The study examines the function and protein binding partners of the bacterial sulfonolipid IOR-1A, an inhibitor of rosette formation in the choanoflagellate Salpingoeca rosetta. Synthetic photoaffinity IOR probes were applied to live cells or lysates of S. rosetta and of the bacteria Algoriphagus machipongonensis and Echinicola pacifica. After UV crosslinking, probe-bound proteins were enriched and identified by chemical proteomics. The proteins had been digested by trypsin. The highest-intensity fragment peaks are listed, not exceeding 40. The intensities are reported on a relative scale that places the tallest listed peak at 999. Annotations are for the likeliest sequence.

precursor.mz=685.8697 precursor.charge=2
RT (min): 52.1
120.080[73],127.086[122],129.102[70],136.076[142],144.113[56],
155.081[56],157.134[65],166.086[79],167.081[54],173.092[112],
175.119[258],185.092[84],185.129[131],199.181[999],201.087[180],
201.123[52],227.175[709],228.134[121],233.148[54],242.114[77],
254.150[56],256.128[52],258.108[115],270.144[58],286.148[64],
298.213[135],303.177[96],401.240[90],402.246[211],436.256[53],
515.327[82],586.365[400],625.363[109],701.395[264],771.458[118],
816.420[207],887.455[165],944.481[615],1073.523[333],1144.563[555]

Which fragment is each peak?
175.119 = y_1, 303.177 = y_2, 402.246 = y_3, 515.327 = y_4, 586.365 = y_5, 701.395 = y_6, 816.420 = y_7, 887.455 = y_8, 944.481 = y_9, 1073.523 = y_10, 1144.563 = y_11, 227.175 = b_2, 298.213 = b_3, 286.148 = y_2-NH3, 199.181 = a_2, 157.134 = LA-CO internal, 173.092 = AE-CO internal, 185.129 = LA internal, 201.087 = AE internal, 228.134 = VQ internal, 258.108 = AEG internal

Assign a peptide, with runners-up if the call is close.
LLAEGADDAIVQR (prob. 99%)

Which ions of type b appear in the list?
b2 and b3.